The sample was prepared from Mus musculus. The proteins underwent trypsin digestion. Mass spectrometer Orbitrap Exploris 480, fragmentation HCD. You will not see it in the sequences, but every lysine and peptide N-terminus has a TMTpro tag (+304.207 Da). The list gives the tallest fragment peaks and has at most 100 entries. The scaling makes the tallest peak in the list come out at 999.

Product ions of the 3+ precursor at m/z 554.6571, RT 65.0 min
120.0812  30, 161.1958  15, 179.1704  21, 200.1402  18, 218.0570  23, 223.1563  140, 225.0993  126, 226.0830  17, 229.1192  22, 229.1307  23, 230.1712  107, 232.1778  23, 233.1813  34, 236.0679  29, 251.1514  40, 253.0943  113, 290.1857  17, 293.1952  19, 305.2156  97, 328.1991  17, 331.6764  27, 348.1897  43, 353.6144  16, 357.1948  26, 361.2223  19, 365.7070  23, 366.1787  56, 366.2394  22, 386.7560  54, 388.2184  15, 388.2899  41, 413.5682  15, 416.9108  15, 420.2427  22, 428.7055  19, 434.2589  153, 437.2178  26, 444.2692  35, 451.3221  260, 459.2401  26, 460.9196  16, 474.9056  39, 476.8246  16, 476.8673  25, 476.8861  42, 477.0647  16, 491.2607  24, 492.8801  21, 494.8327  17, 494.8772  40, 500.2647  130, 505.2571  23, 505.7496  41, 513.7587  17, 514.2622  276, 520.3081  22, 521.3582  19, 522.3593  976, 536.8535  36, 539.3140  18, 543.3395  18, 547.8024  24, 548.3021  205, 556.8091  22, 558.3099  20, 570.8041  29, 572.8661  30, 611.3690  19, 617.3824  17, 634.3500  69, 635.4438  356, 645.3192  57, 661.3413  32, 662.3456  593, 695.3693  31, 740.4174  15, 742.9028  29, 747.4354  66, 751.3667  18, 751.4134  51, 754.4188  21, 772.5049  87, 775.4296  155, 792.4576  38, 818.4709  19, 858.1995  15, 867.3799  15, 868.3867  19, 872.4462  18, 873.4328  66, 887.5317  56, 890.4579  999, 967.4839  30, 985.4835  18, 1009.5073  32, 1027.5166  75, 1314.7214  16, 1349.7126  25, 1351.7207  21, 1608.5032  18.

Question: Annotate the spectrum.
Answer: 451.3221 y1; 522.3593 y2; 635.4438 y3; 772.5049 y4; 386.7560 y4^2; 887.5317 y5; 444.2692 y5^2; 434.2589 b1; 548.3021 b2; 662.3456 b3; 775.4296 b4; 890.4579 b5; 1027.5166 b6; 514.2622 b6^2; 570.8041 b7^2; 645.3192 b3-NH3; 872.4462 b5-H2O; 873.4328 b5-NH3; 1009.5073 b6-H2O; 505.2571 b6-H2O^2; 505.7496 b6-NH3^2; 520.3081 a2; 634.3500 a3; 747.4354 a4; 223.1563 internal HI-CO; 225.0993 internal DH-CO; 229.1192 internal ID; 251.1514 internal HI; 253.0943 internal DH; 366.1787 internal IDH; 437.2178 internal DHIA; 305.2156 whole tag

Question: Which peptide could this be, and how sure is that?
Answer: ENNIDHIAK [near certain]

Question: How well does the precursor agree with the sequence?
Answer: +6.1 ppm, based on a calculated m/z of 554.6537.

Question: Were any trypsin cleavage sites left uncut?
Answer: Zero.

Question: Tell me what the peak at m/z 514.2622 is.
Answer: Peak at m/z 514.2622, assigned b6^2: the first 6 residues (ENNIDH), charge 2+.

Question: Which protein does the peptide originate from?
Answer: Acyl-CoA-binding domain-containing protein 6 (Acbd6, Q9D061), residues 168 to 176.